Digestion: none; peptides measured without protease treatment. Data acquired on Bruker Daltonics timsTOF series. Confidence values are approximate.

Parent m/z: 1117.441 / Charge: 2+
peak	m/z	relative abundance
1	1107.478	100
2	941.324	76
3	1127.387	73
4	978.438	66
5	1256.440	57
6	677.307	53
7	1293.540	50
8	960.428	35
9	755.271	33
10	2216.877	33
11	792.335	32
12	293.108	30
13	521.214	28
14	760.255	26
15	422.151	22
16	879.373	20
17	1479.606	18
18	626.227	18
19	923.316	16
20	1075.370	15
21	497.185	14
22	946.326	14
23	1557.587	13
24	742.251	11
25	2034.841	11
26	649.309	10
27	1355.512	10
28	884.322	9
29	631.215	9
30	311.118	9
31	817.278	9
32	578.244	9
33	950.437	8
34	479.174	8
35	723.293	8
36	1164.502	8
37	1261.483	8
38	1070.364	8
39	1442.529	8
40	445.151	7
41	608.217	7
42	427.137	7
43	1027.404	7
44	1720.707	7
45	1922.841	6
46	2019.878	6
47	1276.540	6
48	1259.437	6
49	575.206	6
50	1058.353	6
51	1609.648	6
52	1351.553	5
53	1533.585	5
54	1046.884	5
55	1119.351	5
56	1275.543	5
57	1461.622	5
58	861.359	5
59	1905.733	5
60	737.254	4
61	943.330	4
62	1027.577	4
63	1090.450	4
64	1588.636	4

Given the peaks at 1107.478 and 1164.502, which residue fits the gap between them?
The observed gap, 57.024, agrees with the residue mass of glycine (G), 57.021.

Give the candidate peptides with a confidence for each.
1. YEEVGVDSVEGEGEEEGEEY, near certain

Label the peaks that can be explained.
1107.478: b10; 941.324: y8; 1127.387: y10; 978.438: b9; 1256.440: y11; 677.307: b6; 1293.540: b12; 960.428: b9-H2O; 755.271: y6; 792.335: b7; 293.108: b2; 521.214: b4; 422.151: b3; 879.373: b8; 1479.606: b14; 626.227: y5; 923.316: y8-H2O; 497.185: y4; 1557.587: y14; 2034.841: b19-H2O; 649.309: a6; 1355.512: y12; 884.322: y7; 311.118: y2; 578.244: b5; 950.437: a9; 479.174: y4-H2O; 1164.502: b11; 1070.364: y9; 1442.529: y13; 445.151: internal EGEE; 608.217: y5-H2O; 1276.540: b12-H2O isotope; 1275.543: b12-H2O; 1461.622: b14-H2O; 861.359: b8-H2O; 1905.733: b18-H2O; 737.254: y6-H2O